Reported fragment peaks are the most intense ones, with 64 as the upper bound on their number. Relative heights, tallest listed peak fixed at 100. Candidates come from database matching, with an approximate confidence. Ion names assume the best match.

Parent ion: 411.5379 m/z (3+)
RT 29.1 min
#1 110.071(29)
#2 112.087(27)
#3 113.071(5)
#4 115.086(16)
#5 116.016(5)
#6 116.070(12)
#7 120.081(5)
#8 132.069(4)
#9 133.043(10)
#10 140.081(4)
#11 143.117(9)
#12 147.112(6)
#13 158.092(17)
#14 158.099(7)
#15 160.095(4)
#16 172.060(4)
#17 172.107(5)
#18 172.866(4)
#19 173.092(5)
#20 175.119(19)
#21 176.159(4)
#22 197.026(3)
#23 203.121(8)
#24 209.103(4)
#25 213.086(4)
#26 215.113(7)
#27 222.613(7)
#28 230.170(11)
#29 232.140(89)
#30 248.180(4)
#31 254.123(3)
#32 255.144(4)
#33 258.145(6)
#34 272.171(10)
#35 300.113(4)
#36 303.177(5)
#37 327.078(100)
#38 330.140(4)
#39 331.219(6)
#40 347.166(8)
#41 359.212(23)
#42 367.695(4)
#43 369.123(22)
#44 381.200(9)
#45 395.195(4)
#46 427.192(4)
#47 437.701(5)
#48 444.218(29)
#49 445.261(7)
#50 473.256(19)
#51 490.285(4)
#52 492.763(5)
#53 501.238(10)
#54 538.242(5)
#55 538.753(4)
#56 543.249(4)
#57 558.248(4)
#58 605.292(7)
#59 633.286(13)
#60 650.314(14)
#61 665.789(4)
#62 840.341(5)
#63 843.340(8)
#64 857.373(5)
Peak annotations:
- imm R-NH3, 112.087
- imm C(cam), 133.043
- y1-NH3, 158.092
- y1, 175.119
- PD internal, 213.086
- y2-NH3, 215.113
- y4 2+, 222.613
- cleaved tag, 230.170
- y2, 232.140
- y6 3+, 254.123
- y3-NH3, 330.140
- a1, 331.219
- y3, 347.166
- b1, 359.212
- b4 2+, 395.195
- y4-NH3, 427.192
- y7 2+, 437.701
- y4, 444.218
- a2, 445.261
- b2, 473.256
- b6 2+, 501.238
- a3, 605.292
- b3, 633.286
- y7-NH3, 857.373
ID: (tmt)-ENC(cam)RPDGR - 0.99
Elemental formula: C45[13C]4H82N17[15N]O17S
Theoretical neutral mass: 1231.5931 Da
Error: -1.0 ppm
Intensity explained: 48%
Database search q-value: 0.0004
Protein match: Exosome complex component RRP43 (EXOSC8, Q96B26)
Observed mass: 1231.592 Da

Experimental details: This sample is of Homo sapiens origin. Sample details: strain: MIA PaCa-2; material: cells. Proteins were digested with trypsin. Mass spectrometer used: Q Exactive.